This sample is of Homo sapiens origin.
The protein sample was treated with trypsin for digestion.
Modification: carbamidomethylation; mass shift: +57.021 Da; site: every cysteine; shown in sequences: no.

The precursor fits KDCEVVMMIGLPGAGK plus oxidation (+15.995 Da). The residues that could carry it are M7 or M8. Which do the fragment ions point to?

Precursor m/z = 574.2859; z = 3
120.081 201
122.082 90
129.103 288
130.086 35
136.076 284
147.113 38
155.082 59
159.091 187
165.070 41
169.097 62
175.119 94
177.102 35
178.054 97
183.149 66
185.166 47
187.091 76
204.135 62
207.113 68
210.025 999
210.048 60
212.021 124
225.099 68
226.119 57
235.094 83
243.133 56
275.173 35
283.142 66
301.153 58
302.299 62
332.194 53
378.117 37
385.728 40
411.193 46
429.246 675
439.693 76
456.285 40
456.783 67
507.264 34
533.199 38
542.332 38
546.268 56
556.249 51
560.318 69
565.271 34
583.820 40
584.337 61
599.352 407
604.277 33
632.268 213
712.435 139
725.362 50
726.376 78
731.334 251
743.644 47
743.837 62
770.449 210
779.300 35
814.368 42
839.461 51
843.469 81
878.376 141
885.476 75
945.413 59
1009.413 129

Compatible with b7++ at 439.693, y9 at 843.469 and b7 at 878.376: M7. Not compatible: M8. It sits on M7: KDCEVVM[+15.9949]MIGLPGAGK.

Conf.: 0.99
Ions assigned:
y1: 147.113
y2: 204.135
y3: 275.173
y4: 332.194
y5: 429.246
y6: 542.332
y7: 599.352
y8: 712.435
y9: 843.469
b4: 533.199
b5: 632.268
b6: 731.334
b7: 878.376
b7++: 439.693
b8: 1009.413
y1-H2O: 129.103
y1-NH3: 130.086
b2-H2O: 226.119
b8-CH4SO: 945.413
a5: 604.277
int(PGAG): 283.142